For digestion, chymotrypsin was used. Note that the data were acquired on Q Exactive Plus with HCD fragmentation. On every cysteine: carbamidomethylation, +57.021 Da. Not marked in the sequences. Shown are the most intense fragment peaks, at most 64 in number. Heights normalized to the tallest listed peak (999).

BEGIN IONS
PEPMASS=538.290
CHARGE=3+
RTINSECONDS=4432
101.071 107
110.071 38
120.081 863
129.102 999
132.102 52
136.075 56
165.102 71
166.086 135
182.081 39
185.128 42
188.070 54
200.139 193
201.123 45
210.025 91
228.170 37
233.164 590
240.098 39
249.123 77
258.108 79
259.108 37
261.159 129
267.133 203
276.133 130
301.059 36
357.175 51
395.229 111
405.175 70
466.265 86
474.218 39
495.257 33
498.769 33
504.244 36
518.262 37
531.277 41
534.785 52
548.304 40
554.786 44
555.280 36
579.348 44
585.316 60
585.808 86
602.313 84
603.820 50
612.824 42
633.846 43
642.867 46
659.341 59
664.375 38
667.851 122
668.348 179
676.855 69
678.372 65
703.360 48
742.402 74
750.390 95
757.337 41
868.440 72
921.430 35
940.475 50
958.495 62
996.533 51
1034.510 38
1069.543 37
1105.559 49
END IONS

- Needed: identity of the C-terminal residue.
  Phenylalanine (F).

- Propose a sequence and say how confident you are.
  IFQEVKSSDIAKTF, probability 0.99

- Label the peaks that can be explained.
  120.081 immonium F, 233.164 a2, 267.133 y2, 200.139 int(AK), 668.348 y12-17^2, 166.086 y1, 276.133 int(FQ), 261.159 b2, 667.851 y12-18^2, 395.229 y3, 101.071 immonium Q, 750.390 y13^2, 466.265 y4, 258.108 int(QE), 249.123 y2-18, 868.440 y8, 405.175 int(FQE), 676.855 y12^2, 996.533 y9, 357.175 int(QEV), 603.820 y11-18^2, 579.348 y5, 612.824 y11^2, 185.128 int(IA), 548.304 y10^2, 240.098 int(QE-18), 1034.510 b9, 228.170 int(VK), 518.262 b4, 504.244 int(FQEV), 498.769 y9^2

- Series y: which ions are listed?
  y1, y2, y3, y4, y5, y8, y9, y10, y11, y12 and y13.